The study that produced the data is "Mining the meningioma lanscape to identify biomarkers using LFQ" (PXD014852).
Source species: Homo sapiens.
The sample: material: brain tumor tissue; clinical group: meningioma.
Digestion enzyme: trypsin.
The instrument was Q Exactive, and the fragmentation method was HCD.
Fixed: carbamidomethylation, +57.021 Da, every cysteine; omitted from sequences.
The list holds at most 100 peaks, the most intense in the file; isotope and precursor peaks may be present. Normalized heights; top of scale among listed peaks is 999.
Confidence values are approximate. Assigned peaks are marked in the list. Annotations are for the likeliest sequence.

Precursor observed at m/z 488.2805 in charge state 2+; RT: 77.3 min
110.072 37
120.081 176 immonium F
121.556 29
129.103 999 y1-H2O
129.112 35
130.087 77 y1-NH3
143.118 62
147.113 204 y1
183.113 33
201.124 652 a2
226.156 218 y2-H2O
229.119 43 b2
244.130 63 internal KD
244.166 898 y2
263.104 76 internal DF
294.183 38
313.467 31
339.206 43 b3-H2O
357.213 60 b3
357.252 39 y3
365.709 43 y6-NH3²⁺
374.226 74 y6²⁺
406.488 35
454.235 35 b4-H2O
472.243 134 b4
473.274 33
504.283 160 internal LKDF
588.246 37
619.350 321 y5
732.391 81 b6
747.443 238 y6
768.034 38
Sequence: DLKDFLPK (firm, 99%)
Modifications: none; Precursor error: +2.8 ppm; Intensity explained: 92%; Backbone bonds with an ion: 6 of 7; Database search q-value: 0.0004; Protein: Talin-1 (TLN1, Q9Y490); Protein positions: 261-268; Taxon: Homo sapiens; Observed mass: 974.546 Da; Cleavage: one end was not made by the enzyme